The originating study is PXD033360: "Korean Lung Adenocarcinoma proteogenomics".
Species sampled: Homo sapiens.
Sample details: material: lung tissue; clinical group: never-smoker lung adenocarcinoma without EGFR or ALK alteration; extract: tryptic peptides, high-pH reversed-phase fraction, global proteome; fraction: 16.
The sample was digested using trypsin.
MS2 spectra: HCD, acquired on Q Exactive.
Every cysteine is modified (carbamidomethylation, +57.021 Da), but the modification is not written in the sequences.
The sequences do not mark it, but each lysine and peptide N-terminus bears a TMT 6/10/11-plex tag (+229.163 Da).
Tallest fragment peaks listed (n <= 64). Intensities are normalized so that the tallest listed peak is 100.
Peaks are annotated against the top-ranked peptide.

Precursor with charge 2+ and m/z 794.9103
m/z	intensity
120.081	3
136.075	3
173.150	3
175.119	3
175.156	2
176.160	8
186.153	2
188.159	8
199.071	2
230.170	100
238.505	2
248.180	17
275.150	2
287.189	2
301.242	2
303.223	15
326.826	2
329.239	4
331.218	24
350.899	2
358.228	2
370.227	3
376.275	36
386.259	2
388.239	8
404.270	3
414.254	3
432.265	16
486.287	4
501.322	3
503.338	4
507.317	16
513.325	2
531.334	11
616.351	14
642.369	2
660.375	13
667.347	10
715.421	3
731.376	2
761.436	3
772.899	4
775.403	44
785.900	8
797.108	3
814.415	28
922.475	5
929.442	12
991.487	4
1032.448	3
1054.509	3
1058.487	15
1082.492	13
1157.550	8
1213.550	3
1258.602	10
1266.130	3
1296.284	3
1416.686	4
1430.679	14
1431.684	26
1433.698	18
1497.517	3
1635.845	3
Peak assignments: 376.275 [y1 +K]; 507.317 [y2 +M]; 667.347 [y3 +C]; 814.415 [y4 +F]; 929.442 [y5 +D]; 1058.487 [y6 +E]; 1157.550 [y7 +V]; 1258.602 [y8 +T]; 331.218 [b1 +T]; 432.265 [b2 +T]; 531.334 [b3 +V]; 660.375 [b4 +E]; 775.403 [b5 +D]; 922.475 [b6 +F]; 1082.492 [b7 +C]; 1213.550 [b8 +M]; 414.254 [b2-H2O]; 513.325 [b3-H2O]; 642.369 [b4-H2O]; 303.223 [a1]; 404.270 [a2]; 503.338 [a3]; 1054.509 [a7]; 785.900 [prec-H2O²⁺]; 120.081 [immonium F]; 230.170 [whole tag]
Top hit: TTVEDFCMK, 0.99
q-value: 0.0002
Observed mass: 1587.806 Da
Probable co-eluting peptide: VTADVINAAEK (2+, m/z 794.97): 501.322 [b3]; 616.351 [b4]; 715.421 [b5]; 761.436 [y5]